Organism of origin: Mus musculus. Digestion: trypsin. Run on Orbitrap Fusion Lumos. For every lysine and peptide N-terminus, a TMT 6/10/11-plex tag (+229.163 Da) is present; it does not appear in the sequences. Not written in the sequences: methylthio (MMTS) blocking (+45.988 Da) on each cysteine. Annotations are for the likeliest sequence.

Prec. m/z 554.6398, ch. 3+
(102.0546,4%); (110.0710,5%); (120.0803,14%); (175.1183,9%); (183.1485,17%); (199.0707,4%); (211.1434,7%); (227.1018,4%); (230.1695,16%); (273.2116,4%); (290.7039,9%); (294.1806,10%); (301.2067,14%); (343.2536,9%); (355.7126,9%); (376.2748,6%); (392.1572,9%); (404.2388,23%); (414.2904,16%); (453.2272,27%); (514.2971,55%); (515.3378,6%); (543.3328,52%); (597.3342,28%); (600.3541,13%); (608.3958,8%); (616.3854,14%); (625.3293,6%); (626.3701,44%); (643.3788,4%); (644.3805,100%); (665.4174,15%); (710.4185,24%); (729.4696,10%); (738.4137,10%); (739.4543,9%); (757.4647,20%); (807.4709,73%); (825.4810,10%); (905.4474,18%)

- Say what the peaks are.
  y1 +R (175.12), y4 +PIE (514.30), y7 +PIT[Phospho] (905.45), y7^2+ (453.23), b1 +A (301.21), b2 +L (414.29), b3 +E (543.33), b4 +T (644.38), b5 +I (757.46), y5-H3PO4 (597.33), y6-H3PO4 (710.42), y6-H3PO4^2+ (355.71), y7-H3PO4 (807.47), y7-H3PO4^2+ (404.24), b4-H2O (626.37), b5-H2O (739.45), a1 (273.21), a3 (515.34), a4 (616.39), a5 (729.47), internal IP-CO (183.15), internal IP (211.14), internal PIT[Phospho] (392.16), imm(E) (102.05), whole tag (230.17)

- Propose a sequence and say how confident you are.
  1. ALETIPIT[Phospho]PIER (99%)

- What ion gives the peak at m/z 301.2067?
  m/z 301.2067 is labelled b1, which refers to the first residue (A), charge 1+.

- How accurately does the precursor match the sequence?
  The expected m/z is 554.6407, making the error -1.7 ppm.

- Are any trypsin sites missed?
  Count: 0.